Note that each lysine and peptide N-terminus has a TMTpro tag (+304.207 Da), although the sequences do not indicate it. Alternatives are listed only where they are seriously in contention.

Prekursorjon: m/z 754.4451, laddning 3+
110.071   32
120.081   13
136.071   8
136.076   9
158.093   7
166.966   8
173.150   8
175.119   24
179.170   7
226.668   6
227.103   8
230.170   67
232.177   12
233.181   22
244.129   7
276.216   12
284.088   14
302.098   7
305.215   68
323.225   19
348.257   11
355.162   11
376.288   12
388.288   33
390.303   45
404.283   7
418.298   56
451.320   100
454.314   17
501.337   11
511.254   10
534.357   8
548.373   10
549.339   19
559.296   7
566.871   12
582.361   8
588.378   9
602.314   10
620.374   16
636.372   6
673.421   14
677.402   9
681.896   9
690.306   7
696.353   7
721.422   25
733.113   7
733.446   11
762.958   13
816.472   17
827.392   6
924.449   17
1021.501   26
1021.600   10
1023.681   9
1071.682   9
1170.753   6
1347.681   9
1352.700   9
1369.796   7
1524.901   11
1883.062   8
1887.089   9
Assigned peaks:
y1: 451.320
y2: 582.361
y4: 1071.682
y5: 1170.753
y8: 1524.901
y8²⁺: 762.958
b1: 418.298
b3: 636.372
b2-CH4SO: 501.337
b4-CH4SO: 673.421
a1: 390.303
p-CH4SO³⁺: 733.113
int(PEQ): 355.162
int(PEQVG): 511.254
cleaved tag: 305.215
p-CH4SO³⁺ M+1: 733.446
Shortlist:
- IM[+15.9949]ATPEQVGKMK, 98%
Mods: oxidation on M2
Precursor mass error: +1.3 ppm
Matched intensity: 37%
Bonds covered: 7 of 11
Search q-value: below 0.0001
Protein match: X-ray repair cross-complementing protein 6 (XRCC6, P12956)
Residues: 452-463

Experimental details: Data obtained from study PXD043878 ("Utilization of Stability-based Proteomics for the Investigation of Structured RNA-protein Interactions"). Source species: Homo sapiens. Sample conditions: strain: LNCaP; material: nuclear lysate. Digestion: trypsin. Fragmentation was carried out by HCD, with Orbitrap Exploris 480 as the instrument.